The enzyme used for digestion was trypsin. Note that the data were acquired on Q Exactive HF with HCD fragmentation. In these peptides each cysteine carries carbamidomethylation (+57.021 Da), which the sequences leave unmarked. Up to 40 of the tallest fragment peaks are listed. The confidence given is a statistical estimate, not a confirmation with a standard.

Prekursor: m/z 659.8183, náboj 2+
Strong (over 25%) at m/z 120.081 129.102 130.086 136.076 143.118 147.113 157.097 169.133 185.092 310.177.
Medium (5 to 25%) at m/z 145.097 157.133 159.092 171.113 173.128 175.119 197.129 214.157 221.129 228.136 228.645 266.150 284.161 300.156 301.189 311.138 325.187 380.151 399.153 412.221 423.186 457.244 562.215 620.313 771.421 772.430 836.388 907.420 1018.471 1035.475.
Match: SPVQATDYFYK
Conf.: very strong
Competing matches: none in contention
Molecular formula: C62H87N13O19
Monoisotopic mass: 1317.6241 Da
Error: -1.6 ppm
Share of listed intensity explained: 76%
Backbone bonds with an ion: 8 of 10
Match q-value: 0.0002
Residues whose order the peaks leave open: S1-P2, T6-D7
What each peak is:
  157.097 a2
  185.092 b2
  136.076 Y immonium
  147.113 y1
  169.133 int PV-CO
  120.081 F immonium
  129.102 y1-H2O
  130.086 y1-NH3
  310.177 y2
  197.129 int PV
  907.420 y7
  266.150 b3-H2O
  1035.475 y8
  284.161 b3
  836.388 y6
  457.244 y3
  325.187 int PVQ
  228.136 int VQ
  620.313 y4
  412.221 b4
  311.138 int YF